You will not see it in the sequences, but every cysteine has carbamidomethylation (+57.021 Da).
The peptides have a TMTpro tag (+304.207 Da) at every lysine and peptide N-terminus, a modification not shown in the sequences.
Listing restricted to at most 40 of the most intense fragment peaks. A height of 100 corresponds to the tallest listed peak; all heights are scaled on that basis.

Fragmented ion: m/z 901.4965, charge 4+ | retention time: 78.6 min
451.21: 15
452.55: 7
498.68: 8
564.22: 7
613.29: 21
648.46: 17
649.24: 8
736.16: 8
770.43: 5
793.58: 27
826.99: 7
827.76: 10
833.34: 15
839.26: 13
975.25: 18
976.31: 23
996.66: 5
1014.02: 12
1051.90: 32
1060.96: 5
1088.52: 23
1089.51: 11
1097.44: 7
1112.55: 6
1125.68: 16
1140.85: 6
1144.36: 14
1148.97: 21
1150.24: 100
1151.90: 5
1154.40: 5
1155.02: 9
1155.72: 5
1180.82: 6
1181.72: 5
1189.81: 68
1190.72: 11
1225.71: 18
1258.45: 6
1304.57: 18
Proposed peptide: NTESPAAIHPCGNPTVIEDALDKIK
Match confidence: 0.99
Also possible: none in contention
Modifications: only the fixed ones
Chemical formula: C139[13C]21H263N35[15N]6O49S
Monoisotopic mass: 3601.9596 Da
Error: -0.7 ppm
Intensity explained: 59%
Backbone bonds with an ion: 12 of 24
Protein match: Leiomodin-2 (LMOD2, Q6P5Q4)
Organism: Homo sapiens
Order taken from the database: N1-S4, A6-I8, P10-C11, G12-N13, P14-V16, I17-E18, A20-D22
Explained peaks: 451.21 y1 | 498.68 y3++ | 564.22 y2 | 613.29 b9++ or y5++ | 648.46 y6++ | 736.16 b4 | 793.58 y16+++ | 826.99 y9++ | 827.76 b13++ | 833.34 b5 | 839.26 y17+++ | 976.31 b16++ | 996.66 y3 | 1014.02 b23+++ | 1051.90 b24+++ or y14-H2O++ | 1060.96 y14++ | 1088.52 b8 | 1089.51 b8 iso1 | 1097.44 b18++ | 1155.02 b19++ | 1189.81 y16++ | 1258.45 y17++ | 1304.57 b10-H2O or b22++

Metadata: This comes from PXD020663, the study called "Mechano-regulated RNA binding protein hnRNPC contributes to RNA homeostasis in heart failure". The analysed material came from Homo sapiens. The study asks how extracellular matrix remodelling in heart failure changes the RNA-binding protein hnRNPC, its localisation to the sarcomeric Z-disk, and alternative splicing. The proteomics part uses hnRNPC immunoprecipitation and TMT-labelled quantitative proteomics. Proteins were digested with trypsin. Note that the data were acquired on Orbitrap Fusion Lumos with CID fragmentation. The fragment scans are low resolution (about ±0.5 m/z).